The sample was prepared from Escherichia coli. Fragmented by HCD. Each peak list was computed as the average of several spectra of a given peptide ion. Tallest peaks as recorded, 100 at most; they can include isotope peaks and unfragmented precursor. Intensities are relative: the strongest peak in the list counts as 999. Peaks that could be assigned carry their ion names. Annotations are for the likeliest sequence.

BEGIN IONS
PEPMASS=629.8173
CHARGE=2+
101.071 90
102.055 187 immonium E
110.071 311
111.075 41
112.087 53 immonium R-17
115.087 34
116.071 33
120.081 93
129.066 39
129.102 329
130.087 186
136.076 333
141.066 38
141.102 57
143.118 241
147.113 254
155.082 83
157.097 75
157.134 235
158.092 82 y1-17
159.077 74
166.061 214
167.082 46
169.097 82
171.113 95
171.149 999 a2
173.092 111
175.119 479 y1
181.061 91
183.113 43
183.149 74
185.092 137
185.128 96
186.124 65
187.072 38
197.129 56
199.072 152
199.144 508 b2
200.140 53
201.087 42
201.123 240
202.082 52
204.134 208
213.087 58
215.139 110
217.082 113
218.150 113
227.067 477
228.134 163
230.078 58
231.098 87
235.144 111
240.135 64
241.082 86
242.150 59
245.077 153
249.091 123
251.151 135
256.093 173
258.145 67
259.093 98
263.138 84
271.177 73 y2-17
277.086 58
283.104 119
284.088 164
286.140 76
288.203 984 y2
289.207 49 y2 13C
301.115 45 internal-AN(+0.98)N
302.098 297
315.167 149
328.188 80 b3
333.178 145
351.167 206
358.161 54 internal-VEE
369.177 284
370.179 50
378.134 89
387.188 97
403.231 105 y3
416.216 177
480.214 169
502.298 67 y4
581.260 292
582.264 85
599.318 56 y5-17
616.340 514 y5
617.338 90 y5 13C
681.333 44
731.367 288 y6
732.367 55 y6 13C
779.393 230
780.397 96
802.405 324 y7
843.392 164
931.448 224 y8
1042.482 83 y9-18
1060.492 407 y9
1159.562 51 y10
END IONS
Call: VVEEAN(+0.98)NVDIR
Conf.: very strong
Mods: deamidation on N6; Intensity explained: 37%; Backbone bonds with an ion: 10 of 10; Source protein: tRNA sulfurtransferase (thiI, P77718); Organism: Escherichia coli